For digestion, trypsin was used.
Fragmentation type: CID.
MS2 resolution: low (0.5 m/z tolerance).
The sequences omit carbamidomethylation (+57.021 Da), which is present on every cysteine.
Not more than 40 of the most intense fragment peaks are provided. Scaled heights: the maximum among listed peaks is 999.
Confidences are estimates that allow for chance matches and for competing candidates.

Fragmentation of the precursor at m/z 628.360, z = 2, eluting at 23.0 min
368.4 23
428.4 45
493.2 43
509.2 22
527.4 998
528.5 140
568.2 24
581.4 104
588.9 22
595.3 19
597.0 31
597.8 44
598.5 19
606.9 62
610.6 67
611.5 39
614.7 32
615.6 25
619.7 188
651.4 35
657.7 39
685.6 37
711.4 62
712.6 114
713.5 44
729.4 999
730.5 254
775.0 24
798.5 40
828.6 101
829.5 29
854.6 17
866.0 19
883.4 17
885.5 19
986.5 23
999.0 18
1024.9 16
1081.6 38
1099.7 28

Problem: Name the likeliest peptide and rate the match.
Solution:
- RTGSIVDVPVGR, 0.99

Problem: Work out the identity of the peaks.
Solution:
ion	m/z
y4	428.4
y5	527.4
y5 iso1	528.5
b6	614.7
p-H2O^2	619.7
b7-H2O	711.4
b7-NH3	712.6
b7-NH3 iso1	713.5
b7	729.4
b7 iso1	730.5
b8	828.6
b8 iso1	829.5
y11	1099.7

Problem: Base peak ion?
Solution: The ion b7 gives the peak at m/z 729.4; it corresponds to the first 7 residues (RTGSIVD), charge 1+.

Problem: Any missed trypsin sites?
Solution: 1 in total, after R1.

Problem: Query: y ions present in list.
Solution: y4, y5 and y11.

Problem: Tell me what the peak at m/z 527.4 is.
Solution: m/z 527.4 is y5: the last 5 residues (VPVGR), charge 1+.